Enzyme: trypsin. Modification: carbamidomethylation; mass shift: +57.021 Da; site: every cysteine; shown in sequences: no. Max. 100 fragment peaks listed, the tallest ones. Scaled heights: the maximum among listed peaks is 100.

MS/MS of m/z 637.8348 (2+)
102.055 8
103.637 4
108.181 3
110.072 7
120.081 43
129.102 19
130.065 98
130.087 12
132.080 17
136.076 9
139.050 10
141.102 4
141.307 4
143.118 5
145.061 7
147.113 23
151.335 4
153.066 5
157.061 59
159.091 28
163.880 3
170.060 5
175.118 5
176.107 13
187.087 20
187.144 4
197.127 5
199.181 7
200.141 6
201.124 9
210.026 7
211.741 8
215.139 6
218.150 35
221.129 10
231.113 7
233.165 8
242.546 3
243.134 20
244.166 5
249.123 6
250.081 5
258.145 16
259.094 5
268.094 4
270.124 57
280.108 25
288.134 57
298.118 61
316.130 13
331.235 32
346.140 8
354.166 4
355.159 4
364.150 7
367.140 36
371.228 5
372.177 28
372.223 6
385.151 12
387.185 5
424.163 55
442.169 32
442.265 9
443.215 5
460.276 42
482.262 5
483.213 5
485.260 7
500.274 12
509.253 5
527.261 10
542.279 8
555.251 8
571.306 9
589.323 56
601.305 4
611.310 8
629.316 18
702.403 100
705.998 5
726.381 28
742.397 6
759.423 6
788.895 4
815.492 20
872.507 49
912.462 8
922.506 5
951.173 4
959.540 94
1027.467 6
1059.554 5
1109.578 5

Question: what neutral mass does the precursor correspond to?
That works out to 1273.655 Da: (m/z − 1.00728) × 2.

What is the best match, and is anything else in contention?
EWSGLLEELAK
P(correct): 99%
Alternatives: none

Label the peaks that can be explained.
102.055  a1
129.102  y1-H2O
130.087  y1-NH3
145.061  int. SG
147.113  y1
159.091  W immonium
200.141  y2-H2O
201.124  y2-NH3
215.139  int. LE-CO
218.150  y2
243.134  int. LE
258.145  int. SGL
259.094  int. EE
288.134  a2
298.118  b2-H2O
316.130  b2
331.235  y3
354.166  int. LEE-H2O
371.228  int. SGLL
372.177  int. LEE
385.151  b3-H2O
442.169  b4-H2O
442.265  y4-H2O
443.215  int. EELA
460.276  y4
485.260  int. LLEE
555.251  b5-H2O
571.306  y5-H2O
589.323  y5
629.316  p-NH3++
702.403  y6
815.492  y7
872.507  y8
959.540  y9

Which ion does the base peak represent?
The signal at m/z 702.403 corresponds to y6, namely the last 6 residues (LEELAK), charge 1+.